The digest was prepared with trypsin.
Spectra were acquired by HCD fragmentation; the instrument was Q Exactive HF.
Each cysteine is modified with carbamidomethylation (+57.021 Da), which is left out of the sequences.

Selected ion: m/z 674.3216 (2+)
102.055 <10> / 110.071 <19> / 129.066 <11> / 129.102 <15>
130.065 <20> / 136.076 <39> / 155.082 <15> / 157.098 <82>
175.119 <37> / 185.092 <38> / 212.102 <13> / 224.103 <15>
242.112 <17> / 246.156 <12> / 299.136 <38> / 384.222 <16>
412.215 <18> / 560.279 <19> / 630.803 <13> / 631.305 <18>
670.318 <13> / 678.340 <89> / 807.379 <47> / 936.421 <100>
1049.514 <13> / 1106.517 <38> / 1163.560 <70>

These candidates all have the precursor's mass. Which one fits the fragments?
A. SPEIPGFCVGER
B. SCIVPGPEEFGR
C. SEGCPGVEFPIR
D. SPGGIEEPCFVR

D, SPGGIEEPCFVR. Matches (b and y ions) = 4 for A, 2 for B, 2 for C and 12 for D.

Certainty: 0.99
Peak annotations: Imm-E = 102.055; internal PG = 155.082; a2 = 157.098; y1 = 175.119; b2 = 185.092; internal PGG = 212.102; b3-H2O = 224.103; b3 = 242.112; b4 = 299.136; a5 = 384.222; b5 = 412.215; y11^2+ = 630.803; y11^2+ 13C = 631.305; y5 = 678.340; y6 = 807.379; y7 = 936.421; y8 = 1049.514; y9 = 1106.517; y10 = 1163.560